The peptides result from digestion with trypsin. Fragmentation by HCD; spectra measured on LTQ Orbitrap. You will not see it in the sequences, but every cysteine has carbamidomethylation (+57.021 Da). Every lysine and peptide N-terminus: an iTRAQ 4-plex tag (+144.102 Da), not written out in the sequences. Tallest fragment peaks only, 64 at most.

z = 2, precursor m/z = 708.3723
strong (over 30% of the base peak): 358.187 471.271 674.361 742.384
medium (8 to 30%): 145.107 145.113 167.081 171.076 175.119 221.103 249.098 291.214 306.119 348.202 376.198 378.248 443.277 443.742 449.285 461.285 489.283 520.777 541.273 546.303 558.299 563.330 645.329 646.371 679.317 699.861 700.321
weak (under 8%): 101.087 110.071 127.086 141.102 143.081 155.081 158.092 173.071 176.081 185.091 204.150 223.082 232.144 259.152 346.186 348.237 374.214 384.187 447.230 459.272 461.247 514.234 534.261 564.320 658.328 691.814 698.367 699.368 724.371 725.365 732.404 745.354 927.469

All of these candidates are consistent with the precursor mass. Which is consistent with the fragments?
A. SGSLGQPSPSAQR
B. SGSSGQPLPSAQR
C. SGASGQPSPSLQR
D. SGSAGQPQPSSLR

A = SGSLGQPSPSAQR.

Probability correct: 0.99
Labelled peaks: 158.092 y(1)-NH3, 167.081 internal PS-H2O, 175.119 y(1), 185.091 internal PS, 204.150 a(1), 232.144 b(1), 348.202 a(3), 358.187 b(3)-H2O, 374.214 y(3), 376.198 b(3), 384.187 internal PSAQ, 461.247 y(4), 461.285 a(4), 471.271 b(4)-H2O, 489.283 b(4), 520.777 y(10)²⁺, 541.273 y(5)-NH3, 546.303 b(5), 558.299 y(5), 645.329 y(6), 674.361 b(6), 699.368 prec-H2O²⁺, 699.861 prec-NH3²⁺, 724.371 y(7)-H2O, 725.365 y(7)-NH3, 742.384 y(7), 927.469 y(9)